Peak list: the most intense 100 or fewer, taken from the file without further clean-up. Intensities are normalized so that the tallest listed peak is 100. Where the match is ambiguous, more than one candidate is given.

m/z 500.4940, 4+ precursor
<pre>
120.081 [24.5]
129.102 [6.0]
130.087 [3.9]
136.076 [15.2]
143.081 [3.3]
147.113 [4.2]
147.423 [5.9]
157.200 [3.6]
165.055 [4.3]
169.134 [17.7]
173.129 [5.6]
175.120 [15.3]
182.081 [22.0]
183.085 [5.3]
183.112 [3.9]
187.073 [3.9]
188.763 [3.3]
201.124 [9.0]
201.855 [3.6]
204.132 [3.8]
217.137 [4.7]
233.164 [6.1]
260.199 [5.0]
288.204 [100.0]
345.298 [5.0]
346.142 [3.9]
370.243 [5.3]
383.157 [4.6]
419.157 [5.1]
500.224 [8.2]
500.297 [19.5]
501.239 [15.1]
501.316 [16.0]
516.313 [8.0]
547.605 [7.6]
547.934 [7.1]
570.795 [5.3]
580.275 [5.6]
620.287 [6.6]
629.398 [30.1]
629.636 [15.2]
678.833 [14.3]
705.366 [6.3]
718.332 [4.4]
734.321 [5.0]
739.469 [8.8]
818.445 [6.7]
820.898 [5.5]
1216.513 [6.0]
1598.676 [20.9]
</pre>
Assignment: IMNHFSEMNEHIIDIR
Posterior probability: 0.90
Runners-up: none found
Mods: none
Chemical formula: C86H135N25O26S2
Theoretical neutral mass: 1997.9452 Da
Backbone bonds with an ion: 7 of 15
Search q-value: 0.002
Peak annotations: {"175.120": "y1+ +R", "288.204": "y2+ +I", "516.313": "y4+ +ID", "629.398": "y5+ +I", "570.795": "y9++", "678.833": "y11++ +SE", "820.898": "y13++ +HF", "547.605": "y13+++", "217.137": "a2+", "120.081": "F immonium", "547.934": "y13+++ 13C"}

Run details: Organisms in this study: Spodoptera frugiperda and Trichoplusia ni. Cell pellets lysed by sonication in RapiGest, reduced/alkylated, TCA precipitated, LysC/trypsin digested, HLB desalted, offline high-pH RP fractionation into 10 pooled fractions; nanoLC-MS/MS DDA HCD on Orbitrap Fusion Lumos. Conditions of this sample: strain: High Five; material: cells; extract: tryptic peptides, high pH reversed-phase prefractionated; method: MaxQuant Andromeda peak list, HCD FTMS. Protease for the digest: trypsin. Processing: isotope clusters collapsed and converted to charge 1; other peaks left as measured.